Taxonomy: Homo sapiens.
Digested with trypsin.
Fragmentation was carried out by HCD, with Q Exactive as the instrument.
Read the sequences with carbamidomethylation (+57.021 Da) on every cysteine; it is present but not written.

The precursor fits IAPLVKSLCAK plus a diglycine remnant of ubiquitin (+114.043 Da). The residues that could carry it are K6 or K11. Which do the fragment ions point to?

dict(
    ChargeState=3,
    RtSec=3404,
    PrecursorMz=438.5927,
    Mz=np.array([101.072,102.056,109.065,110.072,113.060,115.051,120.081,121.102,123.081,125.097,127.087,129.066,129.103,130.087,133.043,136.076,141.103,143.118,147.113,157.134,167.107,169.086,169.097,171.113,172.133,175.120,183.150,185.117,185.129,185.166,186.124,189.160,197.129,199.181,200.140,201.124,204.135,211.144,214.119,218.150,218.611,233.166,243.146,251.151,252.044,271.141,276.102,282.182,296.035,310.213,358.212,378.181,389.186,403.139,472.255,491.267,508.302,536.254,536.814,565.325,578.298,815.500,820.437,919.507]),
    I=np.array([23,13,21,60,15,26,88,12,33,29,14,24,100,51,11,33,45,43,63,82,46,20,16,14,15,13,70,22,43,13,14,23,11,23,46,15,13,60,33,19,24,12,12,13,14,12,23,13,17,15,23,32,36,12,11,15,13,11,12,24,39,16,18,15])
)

It sits on K6: IAPLVK[+114.0429]SLCAK. y1 at 147.113, y3 at 378.181 and y5 at 578.298 can be explained by K6 but not by K11.

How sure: confident, 99%
Assignments:
y1-H2O	129.103
y1-NH3	130.087
imm. C(cam)	133.043
y1	147.113
a2	157.134
b2	185.129
y2-H2O	200.140
y2-NH3	201.124
y2	218.150
b3	282.182
PLV internal	310.213
y3	378.181
y4	491.267
y9²⁺	565.325
y5	578.298
y6	820.437
y7	919.507